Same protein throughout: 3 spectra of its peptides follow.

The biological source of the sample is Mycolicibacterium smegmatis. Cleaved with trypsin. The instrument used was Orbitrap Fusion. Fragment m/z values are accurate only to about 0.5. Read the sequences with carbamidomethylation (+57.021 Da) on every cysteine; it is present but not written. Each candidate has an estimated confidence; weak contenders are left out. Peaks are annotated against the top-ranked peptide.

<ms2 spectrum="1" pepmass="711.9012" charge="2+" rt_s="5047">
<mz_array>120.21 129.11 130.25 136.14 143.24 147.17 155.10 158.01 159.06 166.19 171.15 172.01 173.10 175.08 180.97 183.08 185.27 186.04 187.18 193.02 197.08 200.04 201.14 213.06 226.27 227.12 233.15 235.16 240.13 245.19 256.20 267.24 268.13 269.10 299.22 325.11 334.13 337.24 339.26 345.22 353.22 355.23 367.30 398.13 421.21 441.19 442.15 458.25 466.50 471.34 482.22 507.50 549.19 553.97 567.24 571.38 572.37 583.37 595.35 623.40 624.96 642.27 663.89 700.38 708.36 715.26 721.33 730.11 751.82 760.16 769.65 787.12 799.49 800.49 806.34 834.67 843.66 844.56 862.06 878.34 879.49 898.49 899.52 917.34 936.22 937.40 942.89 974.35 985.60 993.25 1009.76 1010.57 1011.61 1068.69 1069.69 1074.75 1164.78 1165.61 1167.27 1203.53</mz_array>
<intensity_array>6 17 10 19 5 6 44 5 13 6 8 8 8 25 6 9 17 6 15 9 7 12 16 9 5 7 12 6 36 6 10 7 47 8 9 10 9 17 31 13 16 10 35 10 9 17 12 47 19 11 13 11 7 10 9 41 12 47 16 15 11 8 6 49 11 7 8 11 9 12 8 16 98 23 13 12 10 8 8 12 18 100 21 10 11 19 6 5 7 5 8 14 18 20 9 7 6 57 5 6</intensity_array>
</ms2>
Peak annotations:
- 175.08: y1
- 240.13: b3-H2O
- 337.24: b4-H2O
- 355.23: b4
- 441.19: y4-NH3
- 458.25: y4
- 571.38: y5
- 572.37: y5 M+1
- 583.37: y11^2
- 700.38: y6
- 799.49: y7
- 800.49: y7 M+1
- 898.49: y8
- 899.52: y8 M+1
- 1011.61: y9
- 1068.69: y10
- 1069.69: y10 M+1
- 1165.61: y11
Peptide: GSLPGIVVELPGER (confident, 99%)

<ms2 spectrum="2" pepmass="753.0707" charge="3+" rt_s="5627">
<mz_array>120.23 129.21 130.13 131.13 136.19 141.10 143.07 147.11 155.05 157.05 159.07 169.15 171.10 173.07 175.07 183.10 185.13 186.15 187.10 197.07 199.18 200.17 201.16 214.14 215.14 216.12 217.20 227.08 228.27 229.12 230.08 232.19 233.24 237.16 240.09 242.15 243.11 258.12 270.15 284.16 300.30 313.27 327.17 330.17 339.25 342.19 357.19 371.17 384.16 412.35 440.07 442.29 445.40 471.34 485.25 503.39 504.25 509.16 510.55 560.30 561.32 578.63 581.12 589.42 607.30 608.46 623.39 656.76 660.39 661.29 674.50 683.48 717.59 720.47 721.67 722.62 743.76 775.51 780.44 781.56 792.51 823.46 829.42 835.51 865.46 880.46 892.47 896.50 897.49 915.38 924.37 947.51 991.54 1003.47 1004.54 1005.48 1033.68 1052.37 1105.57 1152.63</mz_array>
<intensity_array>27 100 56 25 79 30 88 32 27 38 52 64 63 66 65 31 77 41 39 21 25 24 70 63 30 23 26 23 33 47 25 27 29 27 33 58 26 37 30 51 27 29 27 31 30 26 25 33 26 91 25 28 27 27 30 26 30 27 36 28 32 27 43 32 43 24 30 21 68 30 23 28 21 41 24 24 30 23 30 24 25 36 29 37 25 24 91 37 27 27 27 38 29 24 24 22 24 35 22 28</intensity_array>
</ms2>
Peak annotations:
- 136.19: imm(Y)
- 175.07: y1
- 214.14: y2-H2O
- 217.20: b3^2
- 232.19: y2
- 242.15: a2
- 270.15: b2
- 412.35: b7^2
- 589.42: b5 or y5-H2O
- 607.30: y5
- 660.39: b6
- 661.29: b6 M+1
- 674.50: b12-H2O^2
- 683.48: b12^2
- 720.47: y6
- 823.46: b7
- 835.51: y7
- 892.47: y8
- 991.54: y9
- 1105.57: y10
- 1152.63: b10
Peptide: RLYGVAYTLDNVGDIYLVGR (confident, 99%)

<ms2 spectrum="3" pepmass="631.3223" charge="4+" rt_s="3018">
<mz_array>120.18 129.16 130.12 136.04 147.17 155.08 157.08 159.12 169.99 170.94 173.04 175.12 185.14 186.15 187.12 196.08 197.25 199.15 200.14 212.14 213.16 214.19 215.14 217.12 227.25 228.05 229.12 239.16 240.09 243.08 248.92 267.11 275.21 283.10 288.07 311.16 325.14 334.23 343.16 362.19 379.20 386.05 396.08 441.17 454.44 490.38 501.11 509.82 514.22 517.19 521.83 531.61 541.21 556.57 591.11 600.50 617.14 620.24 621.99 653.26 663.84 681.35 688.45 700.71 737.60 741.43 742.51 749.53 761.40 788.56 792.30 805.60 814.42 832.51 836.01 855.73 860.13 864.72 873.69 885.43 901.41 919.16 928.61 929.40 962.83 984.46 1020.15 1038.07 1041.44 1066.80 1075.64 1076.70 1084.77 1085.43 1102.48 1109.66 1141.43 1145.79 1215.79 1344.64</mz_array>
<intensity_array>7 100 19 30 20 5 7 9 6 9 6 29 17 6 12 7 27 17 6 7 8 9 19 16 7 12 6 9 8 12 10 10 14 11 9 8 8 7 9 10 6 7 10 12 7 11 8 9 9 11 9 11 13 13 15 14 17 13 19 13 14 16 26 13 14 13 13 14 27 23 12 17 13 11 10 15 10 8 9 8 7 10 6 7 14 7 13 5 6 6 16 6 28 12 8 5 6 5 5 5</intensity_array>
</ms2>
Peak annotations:
- 120.18: imm(F)
- 129.16: y1-H2O
- 136.04: imm(Y)
- 147.17: y1
- 214.19: a2
- 275.21: y3
- 541.21: y5
- 688.45: y6
- 741.43: y12^2
- 761.40: y19^3
- 855.73: y14^2
- 962.83: y16^2
- 1020.15: y17^2
- 1041.44: b9
- 1084.77: y18^2
- 1102.48: y9
- 1141.43: y19^2
- 1215.79: y10
- 1344.64: y11
Peptide: KIIEDTLVEHELNYHFHEGAK (confident, 99%)

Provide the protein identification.
Histidine kinase (MSMEG_0934, A0QQZ9).

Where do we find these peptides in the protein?
KIIEDTLVEHELNYHFHEGAK (5-25), GSLPGIVVELPGER (26-39), RLYGVAYTLDNVGDIYLVGR (81-100).

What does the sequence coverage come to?
55 of 165 residues; coverage 33%.